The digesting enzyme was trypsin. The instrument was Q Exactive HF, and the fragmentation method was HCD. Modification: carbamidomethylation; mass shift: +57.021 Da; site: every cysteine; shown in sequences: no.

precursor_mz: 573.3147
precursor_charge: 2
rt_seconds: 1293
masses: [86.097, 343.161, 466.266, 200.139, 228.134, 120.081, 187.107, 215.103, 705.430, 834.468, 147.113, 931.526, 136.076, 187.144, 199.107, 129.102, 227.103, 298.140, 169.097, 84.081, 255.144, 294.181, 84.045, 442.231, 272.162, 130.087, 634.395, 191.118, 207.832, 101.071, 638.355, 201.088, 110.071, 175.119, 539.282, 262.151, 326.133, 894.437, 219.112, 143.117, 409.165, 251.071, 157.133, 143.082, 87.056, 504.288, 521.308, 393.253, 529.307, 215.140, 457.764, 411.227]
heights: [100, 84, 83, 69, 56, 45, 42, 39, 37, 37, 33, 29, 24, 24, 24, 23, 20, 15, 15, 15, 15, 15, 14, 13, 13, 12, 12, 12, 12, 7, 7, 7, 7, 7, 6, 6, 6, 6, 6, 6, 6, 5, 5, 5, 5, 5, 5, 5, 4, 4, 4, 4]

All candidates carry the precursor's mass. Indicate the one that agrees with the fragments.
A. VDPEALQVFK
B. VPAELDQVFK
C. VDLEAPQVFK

Choice A, VDPEALQVFK.

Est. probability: 99%
Annotation:
ion	m/z
immonium E-H2O	84.045
immonium K-NH3	84.081
immonium L/I	86.097
immonium Q	101.071
immonium F	120.081
y1-H2O	129.102
y1-NH3	130.087
y1	147.113
a2	187.107
internal PE-CO	199.107
internal QV-CO	200.139
internal EA	201.088
b2	215.103
internal PE	227.103
internal QV	228.134
y2	294.181
internal PEA	298.140
y3	393.253
internal PEAL	411.227
internal EALQ	442.231
y8^2+	466.266
y4	521.308
internal PEALQ	539.282
y5	634.395
internal PEALQV	638.355
y6	705.430
y7	834.468
y8	931.526